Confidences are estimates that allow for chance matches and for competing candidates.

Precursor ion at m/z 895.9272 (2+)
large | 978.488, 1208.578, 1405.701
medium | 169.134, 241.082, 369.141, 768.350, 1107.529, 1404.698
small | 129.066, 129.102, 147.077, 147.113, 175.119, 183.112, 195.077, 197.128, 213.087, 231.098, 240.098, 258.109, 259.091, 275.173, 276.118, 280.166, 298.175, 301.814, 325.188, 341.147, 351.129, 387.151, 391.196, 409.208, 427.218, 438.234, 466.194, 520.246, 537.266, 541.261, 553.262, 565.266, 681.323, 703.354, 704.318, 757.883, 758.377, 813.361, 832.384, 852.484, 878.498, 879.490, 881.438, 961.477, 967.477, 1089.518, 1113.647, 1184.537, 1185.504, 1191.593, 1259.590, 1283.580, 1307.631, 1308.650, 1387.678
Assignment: EEQPVTQ[+0.9840]PISQDYGAK [99%]
Modifications: deamidation on Q7
Precursor error: +1.6 ppm
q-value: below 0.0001
Protein match: 40S ribosomal protein S3 (SMACR_01921, A0A8S8ZF38)
Position in protein: 218-233
Species: Sordaria macrospora
Measured neutral mass: 1789.840 Da
Residues the ladder does not order: P4-V5, G14-A15
Peak assignments: internal GA at 129.066, y1-H2O at 129.102, y1 at 147.113, internal PV-CO at 169.134, internal PV at 197.128, a2 at 231.098, internal EQ-H2O at 240.098, b2-H2O at 241.082, internal EQ at 258.109, b2 at 259.091, y3 at 275.173, internal PVT-H2O at 280.166, internal PVT at 298.175, internal QPV at 325.188, b3-H2O at 369.141, b3 at 387.151, internal PVTQ[+0.9840] at 427.218, y4 at 438.234, b4-H2O at 466.194, internal PISQD at 541.261, y5 at 553.262, b5-H2O at 565.266, y6 at 681.323, y14-H2O^2+ at 757.883, y14-NH3^2+ at 758.377, y7 at 768.350, b7 at 813.361, y8 at 881.438, y9 at 978.488, y10-H2O at 1089.518, y10 at 1107.529, y11 at 1208.578, y13-NH3 at 1387.678, y13 at 1404.698, y13 isotope at 1405.701

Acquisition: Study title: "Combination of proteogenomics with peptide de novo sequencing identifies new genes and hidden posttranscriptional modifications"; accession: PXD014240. Organism(s): Sordaria macrospora. Sample details: strain: R19027 (wild type); genotype: wild type; genome: PRJNA391581; material: mycelium; time: 7 days; medium: BMM liquid medium; method: trypsin digestion, pH 8. Proteins were cut into peptides with trypsin.